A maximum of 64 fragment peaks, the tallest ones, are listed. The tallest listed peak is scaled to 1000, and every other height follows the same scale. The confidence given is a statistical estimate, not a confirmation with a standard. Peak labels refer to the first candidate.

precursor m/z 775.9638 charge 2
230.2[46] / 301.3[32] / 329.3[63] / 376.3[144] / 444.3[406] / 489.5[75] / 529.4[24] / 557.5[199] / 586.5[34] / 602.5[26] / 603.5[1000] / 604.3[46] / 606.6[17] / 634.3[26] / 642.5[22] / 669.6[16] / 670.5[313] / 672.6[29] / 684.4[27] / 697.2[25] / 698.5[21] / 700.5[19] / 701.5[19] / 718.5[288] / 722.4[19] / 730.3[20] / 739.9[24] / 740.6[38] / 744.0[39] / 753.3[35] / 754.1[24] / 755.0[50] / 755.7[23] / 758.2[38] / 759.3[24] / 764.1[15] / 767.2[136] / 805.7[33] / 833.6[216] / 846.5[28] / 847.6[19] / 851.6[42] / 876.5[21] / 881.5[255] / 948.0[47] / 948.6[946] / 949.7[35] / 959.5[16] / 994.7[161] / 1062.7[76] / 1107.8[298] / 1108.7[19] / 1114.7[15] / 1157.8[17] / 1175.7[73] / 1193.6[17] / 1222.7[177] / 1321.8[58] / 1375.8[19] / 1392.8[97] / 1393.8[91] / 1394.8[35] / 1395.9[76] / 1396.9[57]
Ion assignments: y1 +K[TMT6plex] 376.3; y2 +I 489.5; b5 1062.7; b6 +I 1175.7; y3-H2O 586.5; b6-H2O 1157.8; a3 805.7; y4 or b2 718.5; b3 or y5 833.6; parent-H2O²⁺ 767.2
Peptide candidates:
#1 [TMT6plex]-MK[TMT6plex]DNDIK[TMT6plex], 90%
Theoretical neutral mass: 1549.9106 Da
Backbone bonds with an ion: 2 of 6
Protein: GPI ethanolamine phosphate transferase, stabilizing subunit (PIGF, Q07326)

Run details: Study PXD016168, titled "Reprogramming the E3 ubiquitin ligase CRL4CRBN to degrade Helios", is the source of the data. The sample derives from Homo sapiens. Sample conditions: run type: fraction series; strain: Jurkat; material: cells; health: T-cell acute lymphoblastic leukemia cell line; time: 4 hours; tmt channels: vehicle (DMSO) x3, ALV1 1 µM, ALV2 1 µM; fraction: 13. Proteins were digested with trypsin. The instrument in this experiment was Orbitrap Fusion Lumos; ions were fragmented by CID. Fragments were measured at unit resolution, so match them within 0.5 m/z.